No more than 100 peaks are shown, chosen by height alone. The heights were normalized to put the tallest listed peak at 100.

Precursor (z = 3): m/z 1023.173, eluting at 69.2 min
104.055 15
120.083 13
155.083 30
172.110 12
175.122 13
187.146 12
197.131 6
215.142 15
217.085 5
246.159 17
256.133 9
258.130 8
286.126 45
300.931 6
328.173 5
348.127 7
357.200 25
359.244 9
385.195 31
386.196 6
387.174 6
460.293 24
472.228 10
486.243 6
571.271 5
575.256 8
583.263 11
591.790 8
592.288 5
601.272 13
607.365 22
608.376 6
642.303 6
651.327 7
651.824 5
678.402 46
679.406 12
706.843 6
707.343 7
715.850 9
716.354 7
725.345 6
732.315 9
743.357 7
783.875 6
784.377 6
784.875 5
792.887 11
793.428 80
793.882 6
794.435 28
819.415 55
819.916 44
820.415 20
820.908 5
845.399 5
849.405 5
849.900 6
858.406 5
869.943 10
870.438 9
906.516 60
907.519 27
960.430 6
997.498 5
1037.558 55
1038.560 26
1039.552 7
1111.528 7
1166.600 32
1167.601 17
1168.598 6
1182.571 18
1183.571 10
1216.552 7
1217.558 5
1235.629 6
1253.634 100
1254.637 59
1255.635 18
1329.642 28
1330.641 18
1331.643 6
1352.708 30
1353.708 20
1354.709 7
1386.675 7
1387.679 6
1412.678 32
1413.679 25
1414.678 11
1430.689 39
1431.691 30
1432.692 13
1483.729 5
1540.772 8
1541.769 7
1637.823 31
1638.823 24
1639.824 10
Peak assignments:
175.122	y1
246.159	y2
359.244	y3
460.293	y4
607.365	y5
678.402	y6
793.428	y7
906.516	y8
1037.558	y9
1166.600	y10
1253.634	y11
1352.708	y12
1540.772	y14
1637.823	y15
819.415	y15++
869.943	y16++
215.142	b2
575.256	b5
997.498	b9
1111.528	b10
1182.571	b11
591.790	b11++
1329.642	b12
1430.689	b13
715.850	b13++
792.887	b15++
858.406	b16++
1235.629	y11-H2O
197.131	b2-H2O
328.173	b3-H2O
1412.678	b13-H2O
706.843	b13-H2O++
783.875	b15-H2O++
849.405	b16-H2O++
187.146	a2
155.083	internal PG
217.085	internal SE
256.133	internal TPG
286.126	internal PGM
348.127	internal SEM
385.195	internal PGMV
387.174	internal TPGM
472.228	internal PGMVS
601.272	internal PGMVSE
104.055	imm. M
120.083	imm. F
386.196	internal PGMV iso1
592.288	b11++ iso1
679.406	y6 iso1
707.343	b13-H2O++ iso1
716.354	b13++ iso1
784.377	b15-H2O++ iso1
784.875	b15-H2O++ iso2
794.435	y7 iso1
819.916	y15++ iso1
820.415	y15++ iso2
849.900	b16-H2O++ iso1
870.438	y16++ iso1
907.519	y8 iso1
1038.560	y9 iso1
1167.601	y10 iso1
1168.598	y10 iso2
1183.571	b11 iso1
1254.637	y11 iso1
1255.635	y11 iso2
1330.641	b12 iso1
1331.643	b12 iso2
1353.708	y12 iso1
1354.709	y12 iso2
1413.679	b13-H2O iso1
1414.678	b13-H2O iso2
1431.691	b13 iso1
1432.692	b13 iso2
1541.769	y14 iso1
1638.823	y15 iso1
1639.824	y15 iso2
Leading candidate: ITMNDIATHNAFTPGMVSEMIDAFTIAR
Confidence: 0.99
Modifications: none | Chemical formula: C133H211N35O42S3 | Theoretical neutral mass: 3066.4613 Da | Backbone bonds with an ion: 21 of 27 | Residues whose order the peaks leave open: I1-T2, M3-D5, I6-H9

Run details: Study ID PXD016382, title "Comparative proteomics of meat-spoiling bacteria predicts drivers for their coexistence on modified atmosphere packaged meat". Conditions of this sample: material: bacterial cells; medium: meat simulation medium; time: exponential growth phase. Digestion enzyme: trypsin. Mass spectrometer: Q Exactive HF-X. Fragmentation method: HCD.